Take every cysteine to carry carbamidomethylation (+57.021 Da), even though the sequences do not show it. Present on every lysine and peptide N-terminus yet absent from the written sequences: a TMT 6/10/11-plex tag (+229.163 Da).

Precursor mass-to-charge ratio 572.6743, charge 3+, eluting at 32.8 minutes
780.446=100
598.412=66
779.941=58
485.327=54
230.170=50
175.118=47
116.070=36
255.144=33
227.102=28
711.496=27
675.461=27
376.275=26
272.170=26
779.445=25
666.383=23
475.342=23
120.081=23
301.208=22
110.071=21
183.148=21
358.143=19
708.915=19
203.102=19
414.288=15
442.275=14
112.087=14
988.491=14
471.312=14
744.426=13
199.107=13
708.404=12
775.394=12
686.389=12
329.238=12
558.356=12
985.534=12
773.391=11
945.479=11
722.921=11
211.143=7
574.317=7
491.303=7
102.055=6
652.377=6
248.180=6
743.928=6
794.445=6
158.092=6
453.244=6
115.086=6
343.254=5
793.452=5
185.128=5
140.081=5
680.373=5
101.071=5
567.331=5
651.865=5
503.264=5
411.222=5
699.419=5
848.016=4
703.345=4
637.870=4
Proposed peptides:
1. ALALLPLAEMGIPR with a sodium ion in place of a proton (+21.982 Da) (unlocalised) - 90%
Annotated peaks:
175.12: y(1)
272.17: y(2)
442.28: y(4)
503.26: y(9)(2+)
651.87: y(12)(2+)
708.40: y(13)(2+)
301.21: b(1)
414.29: b(2)
485.33: b(3)
598.41: b(4)
711.50: b(5)
158.09: y(1)-NH3
255.14: y(2)-NH3
988.49: y(9)-NH3
112.09: imm(R-NH3)
230.17: tag ion

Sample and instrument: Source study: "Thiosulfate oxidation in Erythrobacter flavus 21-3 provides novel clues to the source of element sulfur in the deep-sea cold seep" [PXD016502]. The biological source of the sample is Qipengyuania flava. Recorded for this sample: strain: 21-3; genome: CP032228; material: cells; genotype: wild type; medium: 2216E marine broth in artificial seawater. Cleavage enzyme: trypsin. Data were collected with HCD fragmentation on Q Exactive Plus.